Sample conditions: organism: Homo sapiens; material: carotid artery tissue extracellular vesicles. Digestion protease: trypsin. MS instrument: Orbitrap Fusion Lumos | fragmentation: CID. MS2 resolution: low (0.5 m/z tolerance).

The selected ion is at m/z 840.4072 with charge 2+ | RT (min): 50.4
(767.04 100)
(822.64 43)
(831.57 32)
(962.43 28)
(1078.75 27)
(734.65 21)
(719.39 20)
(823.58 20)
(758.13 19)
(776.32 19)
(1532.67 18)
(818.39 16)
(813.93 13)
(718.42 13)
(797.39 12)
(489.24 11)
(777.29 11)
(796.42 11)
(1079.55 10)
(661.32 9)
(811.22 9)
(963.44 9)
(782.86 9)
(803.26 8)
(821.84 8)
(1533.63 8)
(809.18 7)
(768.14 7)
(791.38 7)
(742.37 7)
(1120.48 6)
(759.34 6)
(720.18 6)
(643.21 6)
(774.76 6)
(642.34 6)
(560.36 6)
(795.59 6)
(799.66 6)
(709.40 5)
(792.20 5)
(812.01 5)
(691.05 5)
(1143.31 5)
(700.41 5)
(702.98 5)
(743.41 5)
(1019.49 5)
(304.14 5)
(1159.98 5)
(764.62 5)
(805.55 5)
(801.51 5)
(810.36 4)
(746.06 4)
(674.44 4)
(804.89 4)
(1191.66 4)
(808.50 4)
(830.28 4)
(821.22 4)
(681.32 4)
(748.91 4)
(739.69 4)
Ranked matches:
#1 LVTM(diox)QIWDTAGQER (highly likely, 85%)
#2 something unlisted (less likely, 15%)
Modified residues: dioxidation on M4
Chemical formula: C71H114N20O25S
Monoisotopic mass: 1678.7985 Da
Matched intensity: 26%
Cleavages seen: 7 of 13
From protein: Ras-related protein Rab-7a (RAB7A, P51149)
Protein positions: 56-69
Precursor neutral mass: 1678.800 Da
Residues the ladder does not order: L1-V2, T3-I6, G11-Q12, E13-R14
Peak labels:
| m/z | ion |
|---|---|
| 831.57 | precursor-H2O 2+ |
| 962.43 | y(8) |
| 734.65 | y(12) 2+ |
| 776.32 | y(7) |
| 718.42 | b(6) |
| 489.24 | y(4) |
| 777.29 | y(7) M+1 |
| 661.32 | y(6) |
| 963.44 | y(8) M+1 |
| 1120.48 | b(9) |
| 560.36 | y(5) |
| 700.41 | b(6)-H2O |
| 1019.49 | b(8) |
| 304.14 | y(2) |
| 1191.66 | b(10) |